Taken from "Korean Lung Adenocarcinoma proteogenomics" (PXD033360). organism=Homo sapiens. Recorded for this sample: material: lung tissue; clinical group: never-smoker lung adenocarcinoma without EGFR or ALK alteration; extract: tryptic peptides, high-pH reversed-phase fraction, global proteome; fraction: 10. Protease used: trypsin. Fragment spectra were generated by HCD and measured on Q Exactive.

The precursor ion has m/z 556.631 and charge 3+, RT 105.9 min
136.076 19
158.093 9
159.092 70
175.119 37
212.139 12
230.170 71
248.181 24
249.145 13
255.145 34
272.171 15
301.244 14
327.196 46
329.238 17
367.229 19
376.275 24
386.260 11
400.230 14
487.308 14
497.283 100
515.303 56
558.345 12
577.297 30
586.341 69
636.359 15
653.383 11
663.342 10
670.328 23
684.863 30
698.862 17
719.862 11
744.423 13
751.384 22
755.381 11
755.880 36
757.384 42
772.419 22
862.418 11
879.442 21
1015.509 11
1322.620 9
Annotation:
175.119 → y1 +R
272.171 → y2 +P
400.230 → y4 +GA
497.283 → y5 +P
249.145 → y5^2+
653.383 → y6 +R
327.196 → y6^2+
577.297 → y10^2+
670.328 → y12^2+ +GE
329.238 → b1 +[TMT6plex]-V
386.260 → b2 +G
515.303 → b3 +E
586.341 → b4 +A
772.419 → b5 +W
1015.509 → b7 +QD
663.342 → b10^2+ +RPG
698.862 → b11^2+ +A
158.093 → y1-NH3
255.145 → y2-NH3
636.359 → y6-NH3
751.384 → y7-NH3
879.442 → y8-NH3
1322.620 → y12-NH3
301.244 → a1
487.308 → a3
558.345 → a4
744.423 → a5
159.092 → imm(W)
230.170 → whole tag
First choice: [TMT6plex]-VGEAWQDRPGAPR
Confidence: near certain
Other possibilities: n/a
Modifications: a TMT 6/10/11-plex tag on the N-terminus | Theoretical neutral mass: 1666.8742 Da | Explained intensity: 77% | Cleavages seen: 11 of 12 | Precursor neutral mass: 1666.871 Da